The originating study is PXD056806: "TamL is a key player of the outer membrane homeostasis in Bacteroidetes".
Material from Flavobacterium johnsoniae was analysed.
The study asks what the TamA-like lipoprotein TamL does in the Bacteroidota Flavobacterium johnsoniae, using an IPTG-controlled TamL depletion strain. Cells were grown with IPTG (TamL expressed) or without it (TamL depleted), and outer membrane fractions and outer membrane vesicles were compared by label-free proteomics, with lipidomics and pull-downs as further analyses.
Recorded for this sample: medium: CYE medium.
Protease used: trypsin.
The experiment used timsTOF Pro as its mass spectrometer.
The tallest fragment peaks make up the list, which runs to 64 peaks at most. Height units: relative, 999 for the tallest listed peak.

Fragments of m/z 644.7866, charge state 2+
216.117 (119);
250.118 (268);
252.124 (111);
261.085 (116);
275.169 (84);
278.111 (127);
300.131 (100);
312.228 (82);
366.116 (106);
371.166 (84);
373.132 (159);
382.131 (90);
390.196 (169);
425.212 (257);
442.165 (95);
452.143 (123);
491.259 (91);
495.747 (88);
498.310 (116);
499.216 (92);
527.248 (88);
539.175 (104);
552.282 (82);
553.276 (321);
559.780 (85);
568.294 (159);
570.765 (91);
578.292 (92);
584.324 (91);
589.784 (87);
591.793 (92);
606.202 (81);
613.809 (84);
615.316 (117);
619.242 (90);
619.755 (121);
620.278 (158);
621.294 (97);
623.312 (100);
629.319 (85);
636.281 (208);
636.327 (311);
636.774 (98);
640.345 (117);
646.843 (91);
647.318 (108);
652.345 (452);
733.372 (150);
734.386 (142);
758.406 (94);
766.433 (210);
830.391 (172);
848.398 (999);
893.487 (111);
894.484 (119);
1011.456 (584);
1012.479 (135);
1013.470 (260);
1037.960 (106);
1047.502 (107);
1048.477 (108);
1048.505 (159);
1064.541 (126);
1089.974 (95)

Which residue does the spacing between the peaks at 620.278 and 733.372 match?
For a gap of 113.094, the match is leucine or isoleucine (L/I), with residue mass 113.084.

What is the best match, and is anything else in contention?
NYYDLTEDQK
Probability: 99%

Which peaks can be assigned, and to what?
275.169: y2, 390.196: y3, 620.278: y5, 733.372: y6, 848.398: y7, 1011.456: y8, 278.111: b2, 830.391: y7-H2O, 261.085: b2-NH3, 539.175: b4-NH3, 250.118: a2, 636.281: p-NH3^2, 373.132: internal-EDQ

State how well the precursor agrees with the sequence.
m/z (calc) = 644.7882; error = -2.5 ppm.

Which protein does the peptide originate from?
Phosphoenolpyruvate carboxylase (SAMN05444388_11547, A0A1M5UYW8), residues 388 to 397.

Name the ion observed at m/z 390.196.
What appears at m/z 390.196 is y3, namely the last 3 residues (DQK), charge 1+.